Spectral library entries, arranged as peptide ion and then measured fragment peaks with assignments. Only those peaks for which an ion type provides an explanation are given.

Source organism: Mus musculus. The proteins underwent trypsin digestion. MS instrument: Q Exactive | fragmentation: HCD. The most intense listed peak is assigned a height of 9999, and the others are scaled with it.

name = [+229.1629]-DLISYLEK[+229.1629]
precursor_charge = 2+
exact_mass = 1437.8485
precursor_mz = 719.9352
102.055 → 318 [imm. E]
136.076 → 903 [imm. Y]
201.124 → 206 [internal IS]
230.170 → 9999 [tag ion]
345.197 → 9732 [b1]
364.187 → 226 [internal ISY]
376.276 → 6837 [y1]
430.287 → 2596 [a2]
458.282 → 6973 [b2]
487.308 → 465 [y2-H2O]
505.319 → 2504 [y2]
543.372 → 1193 [a3]
571.367 → 3401 [b3]
618.403 → 2053 [y3]
630.404 → 262 [a4]
640.387 → 1335 [b4-H2O]
658.398 → 2571 [b4]
710.926 → 328 [precursor-H2O++]
781.466 → 729 [y4]
793.466 → 702 [a5]
803.451 → 1154 [b5-H2O]
821.461 → 1081 [b5]
850.490 → 122 [y5-H2O]
868.499 → 2978 [y5]
906.550 → 234 [a6]
934.545 → 979 [b6]
981.581 → 820 [y6]
1063.590 → 800 [b7]
1094.664 → 589 [y7]
Certainty: high
Next best: [+229.1629]-DILSYLEK[+229.1629] (very low)

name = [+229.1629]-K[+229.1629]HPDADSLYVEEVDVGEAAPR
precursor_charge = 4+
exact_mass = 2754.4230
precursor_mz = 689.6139
102.055 → 3194 [imm. E]
110.072 → 954 [imm. H]
136.076 → 7111 [imm. Y]
158.093 → 939 [y1-NH3]
175.119 → 3324 [y1]
183.113 → 1145 [internal SL-H2O]
187.072 → 1030 [internal DA]
187.108 → 1501 [internal VD-CO]
201.123 → 1483 [internal SL]
215.103 → 1214 [internal VD]
229.119 → 1919 [internal VE]
230.170 → 9999 [tag ion]
241.082 → 2221 [internal EE-H2O]
255.145 → 4186 [y2-NH3]
258.109 → 1113 [internal GEA]
259.093 → 1960 [internal EE]
272.172 → 5069 [y2]
343.209 → 2330 [y3]
362.747 → 1440 [b2++]
414.246 → 4962 [y4]
468.787 → 5130 [b4++]
543.289 → 1989 [y5]
561.820 → 6803 [b6++]
587.428 → 1130 [b1]
596.330 → 4664 [b7-H2O++]
600.310 → 9111 [y6]
605.335 → 5850 [b7++]
652.872 → 5183 [b8-H2O++]
661.877 → 9036 [b8++]
699.379 → 2655 [y7]
724.487 → 880 [b2]
743.409 → 7510 [b9++]
743.910 → 7611 [b9++ 13C]
792.944 → 2005 [b10++]
814.406 → 2819 [y8]
857.464 → 1326 [b11++]
857.965 → 1731 [b11++ 13C]
921.986 → 808 [b12++]
922.487 → 1106 [b12++ 13C]
Certainty: very high

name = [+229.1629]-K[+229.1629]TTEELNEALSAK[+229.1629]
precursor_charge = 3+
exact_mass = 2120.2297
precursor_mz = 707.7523
102.055 → 361 [imm. E]
228.134 → 442 [internal LN]
230.170 → 6782 [tag ion]
244.093 → 898 [internal NE]
294.217 → 508 [b1++]
297.119 → 599 [internal NEA-H2O]
315.130 → 557 [internal NEA]
344.742 → 635 [b2++]
376.276 → 5624 [y1]
386.260 → 405 [b3-H2O++]
395.266 → 757 [b3++]
447.313 → 4445 [y2]
459.787 → 4035 [b4++]
516.334 → 347 [y3-H2O]
524.308 → 9477 [b5++]
534.345 → 9999 [y3]
580.850 → 3432 [b6++]
587.428 → 818 [b1]
637.871 → 6860 [b7++]
647.429 → 4904 [y4]
693.390 → 546 [b8-H2O++]
693.882 → 991 [b8-NH3++]
702.079 → 494 [precursor-NH3+++]
702.393 → 5307 [b8++]
718.466 → 2636 [y5]
729.397 → 836 [b9-NH3++]
737.910 → 2478 [b9++]
829.492 → 442 [y6-H2O]
847.509 → 758 [y6]
918.568 → 709 [b4]
961.549 → 760 [y7]
1047.611 → 987 [b5]
1048.611 → 1072 [b5 13C]
1160.696 → 553 [b6]
1403.779 → 355 [b8]
Certainty: very high